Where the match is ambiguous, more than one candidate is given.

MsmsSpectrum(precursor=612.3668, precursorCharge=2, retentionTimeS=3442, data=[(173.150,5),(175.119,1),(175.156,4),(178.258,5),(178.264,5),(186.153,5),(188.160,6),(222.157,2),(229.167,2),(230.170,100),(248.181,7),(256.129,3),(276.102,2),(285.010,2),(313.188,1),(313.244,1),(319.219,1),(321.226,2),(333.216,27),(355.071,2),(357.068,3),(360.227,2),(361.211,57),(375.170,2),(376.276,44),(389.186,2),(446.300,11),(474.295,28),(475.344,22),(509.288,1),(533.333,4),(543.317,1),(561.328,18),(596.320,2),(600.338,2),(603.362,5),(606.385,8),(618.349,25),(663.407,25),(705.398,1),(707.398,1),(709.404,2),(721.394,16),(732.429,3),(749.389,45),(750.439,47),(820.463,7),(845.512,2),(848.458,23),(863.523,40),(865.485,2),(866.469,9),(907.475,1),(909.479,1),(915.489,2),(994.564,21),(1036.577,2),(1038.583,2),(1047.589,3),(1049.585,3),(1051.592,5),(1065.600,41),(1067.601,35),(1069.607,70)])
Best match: (tmt)-MLSGMVK(tmt)
Certainty: 99%
Modifications: a TMT 6/10/11-plex tag on the N-terminus and a TMT 6/10/11-plex tag on K7 | Theoretical neutral mass: 1222.7183 Da | Error: +0.6 ppm | Bond coverage: 6 of 6 | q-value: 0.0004 | Protein's organism: Cricetulus griseus
Ions assigned: whole tag 230.170; int SGM 276.102; a1 333.216; b1 361.211; int SGMV 375.170; y1 376.276; int LSGM 389.186; a2 446.300; b2 474.295; y2 475.344; a3 533.333; b3-H2O 543.317; b3 561.328; b4-H2O 600.338; parent-H2O++ 603.362; y3 606.385; b4 618.349; y4 663.407; a5 721.394; y5-H2O 732.429; b5 749.389; y5 750.439; a6 820.463; y6-H2O 845.512; b6 848.458; y6 863.523

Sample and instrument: The sample was obtained from Cricetulus griseus. Peptides were produced with trypsin as the protease. The spectra come from Orbitrap Fusion Lumos, and fragmentation was by HCD.